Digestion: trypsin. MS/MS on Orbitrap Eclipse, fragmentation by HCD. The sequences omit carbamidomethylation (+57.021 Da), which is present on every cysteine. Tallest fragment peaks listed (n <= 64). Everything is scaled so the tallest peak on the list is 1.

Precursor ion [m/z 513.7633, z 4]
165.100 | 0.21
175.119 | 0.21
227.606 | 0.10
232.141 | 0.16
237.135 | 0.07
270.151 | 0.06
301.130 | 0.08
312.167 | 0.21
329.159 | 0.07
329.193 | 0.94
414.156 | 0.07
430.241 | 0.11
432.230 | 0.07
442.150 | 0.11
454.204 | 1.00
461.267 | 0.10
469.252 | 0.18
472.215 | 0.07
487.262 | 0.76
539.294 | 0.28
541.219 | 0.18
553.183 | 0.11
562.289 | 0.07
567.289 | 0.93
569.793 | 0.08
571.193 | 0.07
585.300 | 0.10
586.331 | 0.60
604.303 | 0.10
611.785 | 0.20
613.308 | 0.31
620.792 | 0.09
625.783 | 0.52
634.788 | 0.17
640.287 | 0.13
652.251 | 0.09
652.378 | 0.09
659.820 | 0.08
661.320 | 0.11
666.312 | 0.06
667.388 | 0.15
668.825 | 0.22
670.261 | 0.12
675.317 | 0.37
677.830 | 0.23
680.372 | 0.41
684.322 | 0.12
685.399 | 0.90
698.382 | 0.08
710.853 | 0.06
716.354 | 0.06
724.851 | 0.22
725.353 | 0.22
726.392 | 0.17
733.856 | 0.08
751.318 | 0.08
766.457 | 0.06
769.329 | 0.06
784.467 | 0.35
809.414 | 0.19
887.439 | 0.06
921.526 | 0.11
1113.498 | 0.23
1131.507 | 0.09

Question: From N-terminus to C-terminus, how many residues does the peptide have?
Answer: The peptide has 19 residues.

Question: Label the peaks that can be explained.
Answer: 165.10: y3^2+; 175.12: y1; 227.61: b4-H2O^2+; 232.14: y2; 237.14: internal HV; 312.17: y3-NH3; 329.19: y3; 430.24: y4; 442.15: internal SGCH; 454.20: b4-H2O; 461.27: y9^2+; 469.25: y5-H2O; 472.22: b4; 487.26: y5; 567.29: b5-H2O; 569.79: y11^2+; 585.30: b5; 586.33: y6; 604.30: y12-H2O^2+; 613.31: y12^2+; 625.78: b11-H2O^2+; 634.79: b11^2+; 667.39: y7-H2O; 668.83: y13-H2O^2+; 675.32: b12-H2O^2+; 677.83: y13^2+; 680.37: b6-H2O; 684.32: b12^2+; 685.40: y7; 698.38: b6; 724.85: b13-H2O^2+; 725.35: b13-H2O^2+ isotope; 733.86: b13^2+; 766.46: y8-H2O; 784.47: y8; 809.41: b7-H2O; 921.53: y9; 1113.50: b10-H2O; 1131.51: b10

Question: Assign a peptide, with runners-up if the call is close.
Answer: EDARILESGCHVVVGTPGR (confidence 99%)

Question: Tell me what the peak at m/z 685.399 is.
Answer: Identity of m/z 685.399: y7 - the last 7 residues (VVGTPGR), charge 1+.